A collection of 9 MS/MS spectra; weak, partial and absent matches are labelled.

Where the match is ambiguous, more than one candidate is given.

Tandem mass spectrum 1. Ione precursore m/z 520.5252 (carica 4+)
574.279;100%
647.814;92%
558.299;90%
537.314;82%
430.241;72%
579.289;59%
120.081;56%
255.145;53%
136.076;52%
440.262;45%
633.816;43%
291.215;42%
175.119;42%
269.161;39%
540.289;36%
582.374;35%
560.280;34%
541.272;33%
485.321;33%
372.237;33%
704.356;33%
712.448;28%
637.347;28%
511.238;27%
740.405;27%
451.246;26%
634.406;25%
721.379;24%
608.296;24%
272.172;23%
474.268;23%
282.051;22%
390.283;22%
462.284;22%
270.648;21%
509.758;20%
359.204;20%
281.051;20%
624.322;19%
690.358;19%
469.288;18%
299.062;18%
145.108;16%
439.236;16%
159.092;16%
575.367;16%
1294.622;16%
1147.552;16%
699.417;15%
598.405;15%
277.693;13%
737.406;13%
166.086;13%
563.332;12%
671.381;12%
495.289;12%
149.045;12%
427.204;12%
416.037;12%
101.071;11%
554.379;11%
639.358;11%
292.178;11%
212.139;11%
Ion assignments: 101.071 -> Q immonium, 120.081 -> F immonium, 145.108 -> whole tag, 159.092 -> W immonium, 175.119 -> y1, 255.145 -> y2-NH3, 270.648 -> y5-H2O^2, 272.172 -> y2, 359.204 -> y3, 430.241 -> y4, 474.268 -> b3, 509.758 -> b7^2, 540.289 -> y5-H2O, 541.272 -> y5-NH3, 558.299 -> y5, 574.279 -> b8^2, 647.814 -> b9^2, 671.381 -> y6, 704.356 -> b10^2, 1147.552 -> b8, 1294.622 -> b9
Candidate: (+144.10)-TLDSWRDEFLIQASPR with an M+1 precursor
How sure: confident, 99%
Modified residues: an iTRAQ 4-plex tag on the N-terminus
Share of listed intensity explained: 43%
Bond coverage: 10 of 15
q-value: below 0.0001
Precursor neutral mass: 2078.072 Da (M+1 peak)

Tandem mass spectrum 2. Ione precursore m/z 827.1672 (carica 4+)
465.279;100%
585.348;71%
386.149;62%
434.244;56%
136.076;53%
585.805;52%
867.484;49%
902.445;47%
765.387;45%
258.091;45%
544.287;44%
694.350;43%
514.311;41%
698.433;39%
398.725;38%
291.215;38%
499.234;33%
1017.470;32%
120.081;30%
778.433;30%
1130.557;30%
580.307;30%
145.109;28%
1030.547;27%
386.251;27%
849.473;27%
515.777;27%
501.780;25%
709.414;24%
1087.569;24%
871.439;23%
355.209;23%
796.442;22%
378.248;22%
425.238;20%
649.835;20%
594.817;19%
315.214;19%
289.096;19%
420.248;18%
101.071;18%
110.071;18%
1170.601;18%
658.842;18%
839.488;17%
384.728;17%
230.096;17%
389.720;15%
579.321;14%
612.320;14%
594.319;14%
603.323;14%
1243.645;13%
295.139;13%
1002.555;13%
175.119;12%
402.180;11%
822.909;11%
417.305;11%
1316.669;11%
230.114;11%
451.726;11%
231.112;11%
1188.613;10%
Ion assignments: 101.071 -> Q immonium, 110.071 -> H immonium, 120.081 -> F immonium, 136.076 -> Y immonium, 145.109 -> whole tag, 230.096 -> PC(+57.02)-CO internal, 230.114 -> TQ internal, 258.091 -> PC(+57.02) internal, 289.096 -> C(+57.02)Q internal, 291.215 -> y1, 355.209 -> b3^2, 378.248 -> y2, 386.149 -> PC(+57.02)Q internal, 389.720 -> b4-H2O^2, 398.725 -> b4^2, 402.180 -> C(+57.02)QL internal, 417.305 -> b1, 425.238 -> b5-H2O^2, 434.244 -> b5^2, 451.726 -> y7^2, 465.279 -> y3, 499.234 -> PC(+57.02)QL internal, 515.777 -> b6^2, 544.287 -> b7^2, 580.307 -> y4, 585.805 -> b8-H2O^2, 594.817 -> b8^2, 612.320 -> PC(+57.02)QLL internal, 649.835 -> b9-H2O^2, 658.842 -> b9^2, 694.350 -> y5, 709.414 -> b3, 765.387 -> y6, 778.433 -> b4-H2O, 796.442 -> b4, 822.909 -> y13^2, 839.488 -> a5, 849.473 -> b5-H2O, 867.484 -> b5, 871.439 -> y14^2, 902.445 -> y7, 1002.555 -> a6, 1017.470 -> y8, 1030.547 -> b6, 1087.569 -> b7, 1130.557 -> y9, 1170.601 -> b8-H2O, 1188.613 -> b8, 1243.645 -> y10, 1316.669 -> b9
Candidate: (+144.10)-K(+144.10)YESAYGTQFTPC(+57.02)QLLLDHANN(+0.98)SSK(+144.10)
How sure: likely, 80%
Could also be: (+144.10)-K(+144.10)YESAYGTQFTPC(+57.02)QLLLDHAN(+0.98)NSSK(+144.10) (unlikely, 20%)
Precursor neutral mass: 3304.640 Da

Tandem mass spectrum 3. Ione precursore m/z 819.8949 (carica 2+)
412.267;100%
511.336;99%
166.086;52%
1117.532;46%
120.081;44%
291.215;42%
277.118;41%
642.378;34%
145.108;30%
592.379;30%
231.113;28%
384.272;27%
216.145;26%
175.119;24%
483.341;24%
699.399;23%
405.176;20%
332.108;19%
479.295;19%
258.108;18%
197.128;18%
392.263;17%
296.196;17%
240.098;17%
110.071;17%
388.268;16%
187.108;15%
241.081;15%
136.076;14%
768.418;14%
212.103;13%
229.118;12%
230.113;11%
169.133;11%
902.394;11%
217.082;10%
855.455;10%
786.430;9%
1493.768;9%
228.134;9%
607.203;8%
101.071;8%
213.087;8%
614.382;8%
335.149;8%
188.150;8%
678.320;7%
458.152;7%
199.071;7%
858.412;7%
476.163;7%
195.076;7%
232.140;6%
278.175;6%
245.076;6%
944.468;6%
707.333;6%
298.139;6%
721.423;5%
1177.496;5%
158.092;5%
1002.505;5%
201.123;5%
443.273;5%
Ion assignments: 101.071 -> Q immonium, 120.081 -> F immonium, 145.108 -> whole tag, 166.086 -> y1, 169.133 -> PV-CO internal, 188.150 -> a1, 197.128 -> PV internal, 199.071 -> SE-H2O internal, 216.145 -> b1, 217.082 -> SE internal, 228.134 -> VQ internal, 230.113 -> QE-CO internal, 240.098 -> QE-H2O internal, 245.076 -> ED internal, 258.108 -> QE internal, 277.118 -> y2-H2O, 296.196 -> PVV internal, 332.108 -> SED internal, 384.272 -> a3, 405.176 -> y3-H2O, 412.267 -> b3, 483.341 -> a4, 511.336 -> b4, 614.382 -> a5, 642.378 -> b5, 699.399 -> b6, 768.418 -> b7-H2O, 786.430 -> b7, 855.455 -> b8-H2O, 1002.505 -> b9, 1117.532 -> b10
Candidate: (+144.10)-APVVMGSSEDVQEF
How sure: confident, 99%
Modified residues: an iTRAQ 4-plex tag on the N-terminus
Share of listed intensity explained: 66%
Bond coverage: 9 of 13
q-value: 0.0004
Precursor neutral mass: 1637.775 Da
Termini: one end was not made by the enzyme

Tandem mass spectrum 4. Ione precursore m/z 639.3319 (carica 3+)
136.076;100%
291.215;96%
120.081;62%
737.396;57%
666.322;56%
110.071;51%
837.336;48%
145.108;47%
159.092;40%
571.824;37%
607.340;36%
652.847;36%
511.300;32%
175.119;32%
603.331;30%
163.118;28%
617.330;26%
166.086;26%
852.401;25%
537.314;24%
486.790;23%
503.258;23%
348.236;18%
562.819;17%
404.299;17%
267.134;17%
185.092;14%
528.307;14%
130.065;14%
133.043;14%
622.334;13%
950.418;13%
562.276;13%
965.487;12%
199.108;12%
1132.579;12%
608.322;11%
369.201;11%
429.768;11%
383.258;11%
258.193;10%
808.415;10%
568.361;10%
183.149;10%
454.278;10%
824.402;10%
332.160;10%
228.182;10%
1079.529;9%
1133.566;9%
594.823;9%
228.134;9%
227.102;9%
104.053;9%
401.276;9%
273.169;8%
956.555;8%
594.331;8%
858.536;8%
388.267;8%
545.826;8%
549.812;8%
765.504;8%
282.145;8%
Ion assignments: 136.076 -> Y immonium, 145.108 -> whole tag, 159.092 -> W immonium, 273.169 -> b1, 291.215 -> y1, 369.201 -> y5^2, 454.278 -> y2, 503.258 -> b3, 511.300 -> y3, 622.334 -> y4-H2O, 666.322 -> b4, 737.396 -> y5, 824.402 -> a5, 852.401 -> b5, 965.487 -> b6, 1079.529 -> b7
Candidate: (+144.10)-QTEYWLNVPEGYK(+144.10) with an M+1 precursor
How sure: confident, 99%
Modified residues: an iTRAQ 4-plex tag on the N-terminus and an iTRAQ 4-plex tag on K13
Share of listed intensity explained: 39%
Bond coverage: 10 of 12
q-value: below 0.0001
Precursor neutral mass: 1914.974 Da (M+1 peak)

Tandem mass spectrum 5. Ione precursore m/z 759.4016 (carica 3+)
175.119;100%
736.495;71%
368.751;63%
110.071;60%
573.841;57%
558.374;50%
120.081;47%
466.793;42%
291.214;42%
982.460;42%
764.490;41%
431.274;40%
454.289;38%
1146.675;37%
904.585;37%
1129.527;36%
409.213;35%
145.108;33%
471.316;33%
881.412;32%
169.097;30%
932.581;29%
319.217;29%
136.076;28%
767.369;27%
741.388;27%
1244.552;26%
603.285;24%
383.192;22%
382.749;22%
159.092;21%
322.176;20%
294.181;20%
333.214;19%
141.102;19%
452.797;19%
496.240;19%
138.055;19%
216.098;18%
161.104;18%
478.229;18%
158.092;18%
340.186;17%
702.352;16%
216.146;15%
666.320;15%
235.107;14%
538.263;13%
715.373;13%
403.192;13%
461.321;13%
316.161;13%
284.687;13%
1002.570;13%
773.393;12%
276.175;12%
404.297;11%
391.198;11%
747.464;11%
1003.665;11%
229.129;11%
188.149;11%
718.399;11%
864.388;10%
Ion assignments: 120.081 -> F immonium, 136.076 -> Y immonium, 141.102 -> PA-CO internal, 145.108 -> whole tag, 158.092 -> y1-NH3, 169.097 -> PA internal, 175.119 -> y1, 188.149 -> a1, 216.098 -> TN internal, 216.146 -> b1, 235.107 -> AY internal, 276.175 -> b4-NH3^2, 284.687 -> b4^2, 294.181 -> PPV internal, 333.214 -> b5^2, 382.749 -> b6^2, 383.192 -> PAVD internal, 431.274 -> b7^2, 454.289 -> b3-NH3, 466.793 -> b8^2, 471.316 -> b3, 538.263 -> y4, 573.841 -> b10^2, 666.320 -> y5, 736.495 -> a6, 747.464 -> b6-NH3, 764.490 -> b6, 767.369 -> y6, 864.388 -> y7-NH3, 881.412 -> y7, 904.585 -> a8, 932.581 -> b8, 982.460 -> y8, 1129.527 -> y9, 1146.675 -> b10, 1244.552 -> y10
Candidate: (+144.10)-AVRPPVPAVDFTNTQEAYR with an M+1 precursor
How sure: confident, 99%
Modified residues: an iTRAQ 4-plex tag on the N-terminus
Share of listed intensity explained: 63%
Bond coverage: 15 of 18
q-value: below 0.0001
Precursor neutral mass: 2275.183 Da (M+1 peak)

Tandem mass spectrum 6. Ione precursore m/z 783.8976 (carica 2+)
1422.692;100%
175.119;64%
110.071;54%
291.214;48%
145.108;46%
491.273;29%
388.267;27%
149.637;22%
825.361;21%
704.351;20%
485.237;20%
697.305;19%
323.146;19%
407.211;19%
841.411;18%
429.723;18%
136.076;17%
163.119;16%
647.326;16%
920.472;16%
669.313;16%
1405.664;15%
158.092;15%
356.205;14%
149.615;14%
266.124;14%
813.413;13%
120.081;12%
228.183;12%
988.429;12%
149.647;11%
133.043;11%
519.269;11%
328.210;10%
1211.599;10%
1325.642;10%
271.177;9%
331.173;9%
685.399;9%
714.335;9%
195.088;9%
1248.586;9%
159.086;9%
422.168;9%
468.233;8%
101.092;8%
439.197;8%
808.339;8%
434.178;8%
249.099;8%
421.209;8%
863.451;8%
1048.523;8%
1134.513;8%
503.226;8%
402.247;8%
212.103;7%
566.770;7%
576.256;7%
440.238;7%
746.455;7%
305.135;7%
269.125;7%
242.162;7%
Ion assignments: 110.071 -> H immonium, 120.081 -> F immonium, 136.076 -> Y immonium, 145.108 -> whole tag, 158.092 -> y1-NH3, 175.119 -> y1, 242.162 -> b1, 271.177 -> y2-NH3, 323.146 -> QGH internal, 328.210 -> a2, 356.205 -> b2, 421.209 -> b6^2, 439.197 -> QYF internal, 485.237 -> b7^2, 491.273 -> a3, 519.269 -> b3, 566.770 -> b8^2, 576.256 -> HQYF internal, 647.326 -> b4, 704.351 -> b5, 813.413 -> a6, 841.411 -> b6, 863.451 -> y6, 920.472 -> y7, 1048.523 -> y8, 1211.599 -> y9, 1325.642 -> y10
Candidate: (+144.10)-PNYQGHQYFLR
How sure: confident, 99%
Modified residues: an iTRAQ 4-plex tag on the N-terminus
Share of listed intensity explained: 46%
Bond coverage: 9 of 10
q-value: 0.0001
Precursor neutral mass: 1565.781 Da

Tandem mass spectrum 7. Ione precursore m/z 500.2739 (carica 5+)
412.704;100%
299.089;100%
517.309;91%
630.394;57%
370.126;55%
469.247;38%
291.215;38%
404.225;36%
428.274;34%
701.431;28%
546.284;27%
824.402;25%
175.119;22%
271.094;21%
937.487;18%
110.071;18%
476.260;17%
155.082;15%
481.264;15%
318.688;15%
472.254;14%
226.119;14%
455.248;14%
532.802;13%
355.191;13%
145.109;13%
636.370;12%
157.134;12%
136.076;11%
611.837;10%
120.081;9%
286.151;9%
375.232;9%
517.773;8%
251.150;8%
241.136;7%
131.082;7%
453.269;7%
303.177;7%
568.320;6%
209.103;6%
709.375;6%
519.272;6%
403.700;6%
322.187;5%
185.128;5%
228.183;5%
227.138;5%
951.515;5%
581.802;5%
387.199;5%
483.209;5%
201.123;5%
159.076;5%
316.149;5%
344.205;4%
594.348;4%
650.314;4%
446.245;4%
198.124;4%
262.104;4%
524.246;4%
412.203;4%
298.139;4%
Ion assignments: 110.071 -> H immonium, 131.082 -> SA-CO internal, 145.109 -> whole tag, 155.082 -> PG internal, 157.134 -> AL-CO internal, 159.076 -> SA internal, 185.128 -> AL internal, 201.123 -> LS internal, 209.103 -> HA internal, 226.119 -> PGA internal, 241.136 -> b4^2, 251.150 -> HL internal, 291.215 -> y1, 298.139 -> LSD-H2O internal, 316.149 -> LSD internal, 318.688 -> y4^2, 322.187 -> LHA internal, 344.205 -> b3, 355.191 -> b6^2, 375.232 -> y5^2, 403.700 -> b7-H2O^2, 412.704 -> b7^2, 428.274 -> y2, 453.269 -> a4, 469.247 -> b8^2, 476.260 -> y7^2, 481.264 -> b4, 517.773 -> b9^2, 532.802 -> y8^2, 546.284 -> b10^2, 568.320 -> y9^2, 581.802 -> b11^2, 594.348 -> b5, 611.837 -> y10^2, 636.370 -> y4, 709.375 -> b6, 824.402 -> b7, 937.487 -> b8, 951.515 -> y7
Candidate: (+144.10)-AAGHLDDLPGALSALSDLHAHK(+144.10)
How sure: confident, 99%
Modified residues: an iTRAQ 4-plex tag on the N-terminus and an iTRAQ 4-plex tag on K22
Share of listed intensity explained: 52%
Bond coverage: 17 of 21
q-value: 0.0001
Precursor neutral mass: 2496.333 Da
Termini: one end was not made by the enzyme

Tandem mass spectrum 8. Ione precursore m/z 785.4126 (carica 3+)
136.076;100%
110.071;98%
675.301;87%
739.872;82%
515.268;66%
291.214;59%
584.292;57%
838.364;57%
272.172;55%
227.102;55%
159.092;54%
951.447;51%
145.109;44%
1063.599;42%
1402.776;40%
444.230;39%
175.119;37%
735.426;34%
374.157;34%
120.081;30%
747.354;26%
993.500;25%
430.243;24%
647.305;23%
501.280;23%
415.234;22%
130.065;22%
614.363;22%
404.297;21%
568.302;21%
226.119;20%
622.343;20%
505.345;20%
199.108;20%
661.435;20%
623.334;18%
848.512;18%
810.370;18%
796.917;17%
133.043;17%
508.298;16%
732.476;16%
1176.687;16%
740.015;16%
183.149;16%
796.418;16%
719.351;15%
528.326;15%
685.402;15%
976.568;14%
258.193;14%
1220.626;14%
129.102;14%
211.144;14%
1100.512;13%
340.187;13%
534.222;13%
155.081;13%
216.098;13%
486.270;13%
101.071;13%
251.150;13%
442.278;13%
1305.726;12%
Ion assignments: 101.071 -> Q immonium, 110.071 -> H immonium, 133.043 -> C(cam) immonium, 136.076 -> Y immonium, 145.109 -> whole tag, 175.119 -> y1, 183.149 -> LP-CO internal, 199.108 -> PE-CO internal, 211.144 -> LP internal, 216.098 -> SQ internal, 227.102 -> PE internal, 272.172 -> y2, 340.187 -> LPE internal, 444.230 -> b3, 508.298 -> y4, 515.268 -> b4, 622.343 -> y5, 647.305 -> a5, 675.301 -> b5, 735.426 -> y6, 810.370 -> a6, 838.364 -> b6, 848.512 -> y7, 951.447 -> b7, 976.568 -> y8, 1063.599 -> y9, 1176.687 -> y10, 1305.726 -> y11, 1402.776 -> y12
Candidate: (+144.10)-NNAAC(+57.02)YLPEISQLLNHVPR with an M+1 precursor
How sure: confident, 99%
Modified residues: an iTRAQ 4-plex tag on the N-terminus and carbamidomethylation on C5
Share of listed intensity explained: 56%
Bond coverage: 15 of 18
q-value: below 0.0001
Precursor neutral mass: 2353.216 Da (M+1 peak)

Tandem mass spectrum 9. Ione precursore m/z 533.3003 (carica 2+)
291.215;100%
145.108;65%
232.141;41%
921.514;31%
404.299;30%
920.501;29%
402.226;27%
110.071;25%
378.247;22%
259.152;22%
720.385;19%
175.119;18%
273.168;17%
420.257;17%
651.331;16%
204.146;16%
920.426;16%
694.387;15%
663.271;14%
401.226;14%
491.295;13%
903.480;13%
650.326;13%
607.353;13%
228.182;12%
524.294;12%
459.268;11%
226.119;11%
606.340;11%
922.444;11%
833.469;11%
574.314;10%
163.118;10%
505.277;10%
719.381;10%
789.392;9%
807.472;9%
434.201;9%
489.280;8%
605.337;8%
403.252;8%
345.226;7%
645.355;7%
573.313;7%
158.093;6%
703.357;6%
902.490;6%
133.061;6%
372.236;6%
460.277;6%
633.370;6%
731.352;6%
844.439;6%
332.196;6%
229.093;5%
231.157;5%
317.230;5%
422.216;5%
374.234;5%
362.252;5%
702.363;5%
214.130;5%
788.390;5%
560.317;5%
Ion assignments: 145.108 -> whole tag, 204.146 -> a1, 232.141 -> b1, 291.215 -> y1, 317.230 -> a2, 345.226 -> b2, 420.257 -> y2, 459.268 -> b3, 491.295 -> y3, 573.313 -> b4, 574.314 -> b4 iso1, 605.337 -> y4, 606.340 -> y4 iso1, 719.381 -> y5, 720.385 -> y5 iso1
Candidate: (+144.10)-SINNAEK(+144.10) with an M+2 precursor
How sure: probable, 90%
Modified residues: an iTRAQ 4-plex tag on the N-terminus and an iTRAQ 4-plex tag on K7
Share of listed intensity explained: 37%
Bond coverage: 6 of 6
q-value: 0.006
Precursor neutral mass: 1064.586 Da (M+2 peak)

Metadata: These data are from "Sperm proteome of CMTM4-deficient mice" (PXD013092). Sample organism: Mus musculus. Sample conditions: material: sperm; itraq mix: Cmtm4 knockout and wild type. Protease: trypsin. The mass spectrometer was Q Exactive.